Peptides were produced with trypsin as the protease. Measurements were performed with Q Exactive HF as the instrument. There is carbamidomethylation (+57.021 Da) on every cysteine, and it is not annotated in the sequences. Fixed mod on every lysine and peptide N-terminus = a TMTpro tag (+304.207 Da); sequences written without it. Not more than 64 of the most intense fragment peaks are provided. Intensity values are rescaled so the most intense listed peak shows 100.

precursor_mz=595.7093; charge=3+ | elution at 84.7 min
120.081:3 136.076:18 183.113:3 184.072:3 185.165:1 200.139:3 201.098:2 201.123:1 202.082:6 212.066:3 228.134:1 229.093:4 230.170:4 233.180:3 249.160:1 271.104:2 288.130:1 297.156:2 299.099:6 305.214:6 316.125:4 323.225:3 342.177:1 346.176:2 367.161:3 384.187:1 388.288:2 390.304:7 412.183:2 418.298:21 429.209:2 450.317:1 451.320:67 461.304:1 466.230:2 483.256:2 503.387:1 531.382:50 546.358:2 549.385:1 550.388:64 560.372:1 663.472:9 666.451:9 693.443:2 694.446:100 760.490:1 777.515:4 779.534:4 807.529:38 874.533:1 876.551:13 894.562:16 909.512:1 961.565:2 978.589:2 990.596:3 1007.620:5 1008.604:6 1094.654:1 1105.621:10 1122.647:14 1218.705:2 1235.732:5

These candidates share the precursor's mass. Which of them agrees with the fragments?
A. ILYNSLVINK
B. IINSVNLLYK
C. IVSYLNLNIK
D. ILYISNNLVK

Best fit: D
Compare the matched b and y ions: 6 for A, 3 for B, 2 for C and 13 for D.

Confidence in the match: 99%
Identified fragments: 451.320 (y1) | 550.388 (y2) | 663.472 (y3) | 777.515 (y4) | 978.589 (y6) | 418.298 (b1) | 531.382 (b2) | 694.446 (b3) | 807.529 (b4) | 894.562 (b5) | 1008.604 (b6) | 1122.647 (b7) | 1235.732 (b8) | 760.490 (y4-NH3) | 874.533 (y5-NH3) | 961.565 (y6-NH3) | 876.551 (b5-H2O) | 990.596 (b6-H2O) | 1105.621 (b7-NH3) | 1218.705 (b8-NH3) | 390.304 (a1) | 503.387 (a2) | 666.451 (a3) | 779.534 (a4) | 1094.654 (a7) | 183.113 (int. IS-H2O) | 184.072 (int. SN-H2O) | 200.139 (int. NL-CO) | 201.098 (int. NN-CO) | 201.123 (int. IS) | 202.082 (int. SN) | 228.134 (int. NL) | 229.093 (int. NN) | 316.125 (int. SNN) | 342.177 (int. NNL) | 429.209 (int. ISNN) | 136.076 (imm. Y) | 305.214 (tag ion)